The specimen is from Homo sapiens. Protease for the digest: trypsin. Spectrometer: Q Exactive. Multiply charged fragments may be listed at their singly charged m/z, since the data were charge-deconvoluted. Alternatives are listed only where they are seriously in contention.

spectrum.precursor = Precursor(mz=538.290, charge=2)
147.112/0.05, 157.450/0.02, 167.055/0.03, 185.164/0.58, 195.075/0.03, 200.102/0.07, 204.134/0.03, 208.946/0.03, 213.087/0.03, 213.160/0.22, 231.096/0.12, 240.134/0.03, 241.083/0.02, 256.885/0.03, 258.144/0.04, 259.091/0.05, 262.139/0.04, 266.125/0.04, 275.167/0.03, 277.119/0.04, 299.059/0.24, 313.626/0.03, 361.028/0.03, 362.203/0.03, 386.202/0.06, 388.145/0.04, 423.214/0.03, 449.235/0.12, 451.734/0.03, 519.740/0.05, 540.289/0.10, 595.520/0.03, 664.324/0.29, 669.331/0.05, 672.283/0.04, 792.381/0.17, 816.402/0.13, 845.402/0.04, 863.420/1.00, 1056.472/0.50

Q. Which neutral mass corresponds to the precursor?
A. Using (m/z − 1.00728) × 2, the mass is 1074.565 Da.

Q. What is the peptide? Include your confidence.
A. VIAQSQSGTGK
Estimated probability: 0.99

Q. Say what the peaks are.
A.
* 147.11 = y1+
* 185.16 = a2+
* 200.10 = internal AQ
* 204.13 = y2+
* 213.16 = b2+
* 362.20 = y4+
* 449.24 = y5+
* 664.32 = y7+
* 792.38 = y8+
* 845.40 = y9-H2O+
* 863.42 = y9+